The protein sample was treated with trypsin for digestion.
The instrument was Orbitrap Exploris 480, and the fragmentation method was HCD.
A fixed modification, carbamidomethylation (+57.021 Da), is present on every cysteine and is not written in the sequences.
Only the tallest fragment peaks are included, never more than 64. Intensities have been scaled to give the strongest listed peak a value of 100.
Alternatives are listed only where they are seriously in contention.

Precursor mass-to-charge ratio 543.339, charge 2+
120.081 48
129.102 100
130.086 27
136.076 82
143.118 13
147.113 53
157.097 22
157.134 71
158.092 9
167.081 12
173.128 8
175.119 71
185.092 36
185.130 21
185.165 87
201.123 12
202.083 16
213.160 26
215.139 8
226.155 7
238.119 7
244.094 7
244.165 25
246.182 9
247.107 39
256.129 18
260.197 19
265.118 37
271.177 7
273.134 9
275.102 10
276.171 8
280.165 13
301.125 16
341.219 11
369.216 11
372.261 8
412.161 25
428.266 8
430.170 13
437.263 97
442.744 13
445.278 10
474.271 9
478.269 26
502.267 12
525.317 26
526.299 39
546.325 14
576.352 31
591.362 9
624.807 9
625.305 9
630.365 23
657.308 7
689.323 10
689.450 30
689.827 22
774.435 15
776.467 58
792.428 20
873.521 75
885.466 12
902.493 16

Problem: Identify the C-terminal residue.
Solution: Lysine, written K.

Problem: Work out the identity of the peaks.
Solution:
  147.113 y1 +K
  244.165 y2 +P
  372.261 y3 +K
  576.352 y5 +GF
  776.467 y7 +SL
  873.521 y8 +P
  437.263 y8++
  213.160 b2 +VL
  129.102 y1-H2O
  130.086 y1-NH3
  226.155 y2-H2O
  280.165 y5-NH3++
  185.165 a2
  502.267 internal PSLGF
  630.365 internal PSLGFK
  120.081 imm(F)

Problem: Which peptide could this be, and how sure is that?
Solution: VLPSLGFKPK (0.99)

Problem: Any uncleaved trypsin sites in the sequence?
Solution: Missed sites: 0.

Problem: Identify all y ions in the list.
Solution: y1, y2, y3, y5, y7 and y8.

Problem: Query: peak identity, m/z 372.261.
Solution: m/z 372.261 is y3: the last 3 residues (KPK), charge 1+.

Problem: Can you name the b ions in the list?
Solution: b2.